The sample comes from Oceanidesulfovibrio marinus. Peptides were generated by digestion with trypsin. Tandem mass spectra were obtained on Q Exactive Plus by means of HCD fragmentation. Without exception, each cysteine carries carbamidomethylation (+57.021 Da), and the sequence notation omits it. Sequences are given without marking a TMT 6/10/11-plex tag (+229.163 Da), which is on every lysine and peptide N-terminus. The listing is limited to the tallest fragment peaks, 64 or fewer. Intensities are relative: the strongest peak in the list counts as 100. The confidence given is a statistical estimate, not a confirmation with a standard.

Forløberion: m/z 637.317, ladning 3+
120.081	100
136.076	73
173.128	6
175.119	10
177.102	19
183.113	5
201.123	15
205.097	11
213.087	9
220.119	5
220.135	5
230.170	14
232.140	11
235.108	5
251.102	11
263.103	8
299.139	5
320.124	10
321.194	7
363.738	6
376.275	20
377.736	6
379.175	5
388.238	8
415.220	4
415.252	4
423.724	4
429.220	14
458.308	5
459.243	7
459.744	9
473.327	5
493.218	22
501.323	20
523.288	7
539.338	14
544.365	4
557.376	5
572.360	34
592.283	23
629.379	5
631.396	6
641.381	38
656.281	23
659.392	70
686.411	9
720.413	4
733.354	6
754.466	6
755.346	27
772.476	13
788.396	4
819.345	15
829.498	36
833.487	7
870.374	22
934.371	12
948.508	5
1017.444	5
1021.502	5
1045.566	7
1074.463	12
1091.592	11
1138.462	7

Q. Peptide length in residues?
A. Residue count: 15.

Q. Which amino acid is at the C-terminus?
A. Arginine, symbol R.

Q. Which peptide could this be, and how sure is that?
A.
* GTLASLGFDYYNM[Oxidation]GR (prob. 99%)

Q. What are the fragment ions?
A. 120.081 is imm. F | 136.076 is imm. Y | 173.128 is int. SL-CO | 175.119 is y1 | 177.102 is int. GF-CO | 183.113 is int. SL-H2O | 201.123 is int. SL | 205.097 is int. GF | 230.170 is cleaved tag | 232.140 is y2 | 235.108 is int. FD-CO | 263.103 is int. FD | 320.124 is int. GFD | 379.175 is y3 | 388.238 is b2 | 429.220 is y4-CH4SO | 473.327 is a3 | 493.218 is y4 | 501.323 is b3 | 544.365 is a4 | 572.360 is b4 | 592.283 is y5-CH4SO | 631.396 is a5 | 641.381 is b5-H2O | 656.281 is y5 | 659.392 is b5 | 754.466 is b6-H2O | 755.346 is y6-CH4SO | 772.476 is b6 | 819.345 is y6 | 829.498 is b7 | 870.374 is y7-CH4SO | 934.371 is y7 | 1017.444 is y8-CH4SO | 1074.463 is y9-CH4SO | 1091.592 is b9 | 1138.462 is y9